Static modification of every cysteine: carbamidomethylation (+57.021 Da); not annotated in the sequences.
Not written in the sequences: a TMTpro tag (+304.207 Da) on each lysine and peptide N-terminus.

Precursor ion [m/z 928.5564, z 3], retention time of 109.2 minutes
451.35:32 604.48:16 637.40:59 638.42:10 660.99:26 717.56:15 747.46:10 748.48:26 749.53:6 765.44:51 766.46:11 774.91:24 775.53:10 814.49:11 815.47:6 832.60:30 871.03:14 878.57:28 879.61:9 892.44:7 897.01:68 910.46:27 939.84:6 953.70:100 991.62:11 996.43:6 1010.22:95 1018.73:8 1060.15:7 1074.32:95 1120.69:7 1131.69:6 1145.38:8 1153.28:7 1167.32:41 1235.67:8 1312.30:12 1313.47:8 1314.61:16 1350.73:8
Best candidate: KQQTIILDDELIQWK - 0.99
Mods: only the fixed ones | Molecular formula: C109[13C]21H214N24[15N]6O35 | Bond coverage: 10 of 14 | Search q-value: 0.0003
Fragment ions: y1 = 451.35, b5(2+) = 604.48, y2 = 637.40, y2 iso1 = 638.42, b6(2+) = 660.99, b7(2+) = 717.56, y3-18 = 747.46, y3-17 = 748.48, y3-17 iso1 = 749.53, y3 = 765.44, y3 iso1 = 766.46, b8(2+) = 774.91, b9(2+) = 832.60, y4 = 878.57, y4 iso1 = 879.61, b10(2+) = 897.01, b11(2+) = 953.70, y5 = 991.62, b12(2+) = 1010.22, b13(2+) = 1074.32, y6 = 1120.69, b14(2+) = 1167.32, y7 = 1235.67, y8 = 1350.73

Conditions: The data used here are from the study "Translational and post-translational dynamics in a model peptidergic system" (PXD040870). The sample derives from Rattus norvegicus. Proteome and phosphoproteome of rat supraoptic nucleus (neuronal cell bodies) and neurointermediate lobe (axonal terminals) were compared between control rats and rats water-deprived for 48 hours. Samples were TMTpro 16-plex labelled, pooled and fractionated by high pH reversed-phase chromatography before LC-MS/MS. Experimental condition: strain: Sprague Dawley; material: supraoptic nucleus (neuronal cell bodies); group: treatments mixed within TMT plex: control and 48 h water deprivation; fraction: 13. The proteins had been digested by trypsin. Mass spectrometer: Orbitrap Fusion Lumos. Fragmentation method: CID. Fragments were measured at unit resolution, so match them within 0.5 m/z.